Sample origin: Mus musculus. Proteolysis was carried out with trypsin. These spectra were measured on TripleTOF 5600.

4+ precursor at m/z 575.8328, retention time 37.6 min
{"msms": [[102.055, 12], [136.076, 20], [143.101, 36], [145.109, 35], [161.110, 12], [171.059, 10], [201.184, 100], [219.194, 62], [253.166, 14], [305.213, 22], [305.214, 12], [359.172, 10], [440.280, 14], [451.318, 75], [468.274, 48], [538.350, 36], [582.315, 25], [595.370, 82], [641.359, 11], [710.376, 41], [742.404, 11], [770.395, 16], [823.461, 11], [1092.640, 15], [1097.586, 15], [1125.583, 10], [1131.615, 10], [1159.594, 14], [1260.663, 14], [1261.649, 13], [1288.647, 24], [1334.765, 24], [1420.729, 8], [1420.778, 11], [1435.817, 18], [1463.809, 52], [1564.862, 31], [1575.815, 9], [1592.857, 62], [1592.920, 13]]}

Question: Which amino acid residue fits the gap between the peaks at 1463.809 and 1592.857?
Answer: Here the gap is 129.048, a match for glutamate (E) with its residue mass of 129.043.

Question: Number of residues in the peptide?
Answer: Length: 14 residues.

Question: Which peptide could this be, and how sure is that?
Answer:
1. [iTRAQ8plex]-YNQILRIEEELGSK[iTRAQ8plex] (confidence 0.99)

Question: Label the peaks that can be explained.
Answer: imm. E = 102.055, imm. Y = 136.076, whole tag = 305.213, a1 = 440.280, y1 = 451.318, b1 = 468.274, y2 = 538.350, b2 = 582.315, y3 = 595.370, b3 = 710.376, b4 = 823.461, b6 = 1092.640, b8 = 1334.765, a9 = 1435.817, b9 = 1463.809, a10 = 1564.862, b10-NH3 = 1575.815, b10 = 1592.857

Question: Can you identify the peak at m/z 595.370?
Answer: The identity of the m/z 595.370 peak is y3: the last 3 residues (GSK), charge 1+.

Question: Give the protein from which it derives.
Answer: Alpha-enolase (Eno1, P17182), residues 407 to 420.